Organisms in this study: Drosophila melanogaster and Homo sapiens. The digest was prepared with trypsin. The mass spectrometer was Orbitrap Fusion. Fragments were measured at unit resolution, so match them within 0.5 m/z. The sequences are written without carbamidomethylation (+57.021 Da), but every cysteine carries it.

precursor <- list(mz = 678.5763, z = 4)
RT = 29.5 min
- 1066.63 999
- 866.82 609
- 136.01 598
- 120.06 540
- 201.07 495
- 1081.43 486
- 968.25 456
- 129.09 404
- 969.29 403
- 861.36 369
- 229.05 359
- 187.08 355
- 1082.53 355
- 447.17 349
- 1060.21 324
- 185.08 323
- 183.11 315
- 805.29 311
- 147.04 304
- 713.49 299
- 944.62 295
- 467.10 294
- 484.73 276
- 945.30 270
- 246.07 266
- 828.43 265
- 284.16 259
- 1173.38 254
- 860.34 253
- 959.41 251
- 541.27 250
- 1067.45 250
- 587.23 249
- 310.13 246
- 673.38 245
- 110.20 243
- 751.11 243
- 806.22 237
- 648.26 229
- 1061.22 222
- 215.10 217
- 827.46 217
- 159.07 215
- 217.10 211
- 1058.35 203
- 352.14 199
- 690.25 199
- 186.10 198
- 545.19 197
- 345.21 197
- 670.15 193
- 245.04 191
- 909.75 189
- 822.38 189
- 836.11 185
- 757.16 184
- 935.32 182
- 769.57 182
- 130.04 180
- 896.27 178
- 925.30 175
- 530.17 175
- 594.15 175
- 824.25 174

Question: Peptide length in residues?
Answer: 22 residues in total.

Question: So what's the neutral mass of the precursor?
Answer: The value is 2710.276 Da, the product of (m/z − 1.00728) and 4.

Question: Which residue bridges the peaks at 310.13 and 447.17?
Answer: The gap is 137.04, which matches histidine (H), residue mass 137.06.

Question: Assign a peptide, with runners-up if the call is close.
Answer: LDDVHPFYADLMNVLYDKDHYK
Conf.: 99%
Other possibilities: -

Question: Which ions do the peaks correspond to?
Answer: 147.04: y1 | 310.13: y2 | 447.17: y3 | 690.25: y5 | 805.29: y6 | 968.25: y7 | 484.73: y7(2+) | 1081.43: y8 | 541.27: y8(2+) | 713.49: y11(2+) | 827.46: y13(2+) | 944.62: y15(2+) | 1066.63: y17(2+) | 828.43: y20(3+) | 866.82: y21(3+) | 229.05: b2 | 824.25: b7 | 1058.35: b9 | 530.17: b9(2+) | 1173.38: b10 | 587.23: b10(2+) | 129.09: y1-18 | 545.19: y4-17 | 201.07: a2 | 959.41: a8 | 757.16: y18(3+) or b13-18(2+) | 120.06: immonium F | 136.01: immonium Y | 1082.53: y8 isotope

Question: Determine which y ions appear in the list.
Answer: y1, y2, y3, y5, y6, y7, y8, y11, y13, y15, y17, y20 and y21.

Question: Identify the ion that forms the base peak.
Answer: The ion y17(2+) gives the peak at m/z 1066.63; it corresponds to the last 17 residues (PFYADLMNVLYDKDHYK), charge 2+.

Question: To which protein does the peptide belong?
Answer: Nucleolar GTP-binding protein 1 (Non1, Q9V411, Drosophila melanogaster), residues 72 to 93; the same sequence is also encoded elsewhere (other genes: 1).

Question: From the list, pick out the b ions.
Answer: b2, b7, b9 and b10.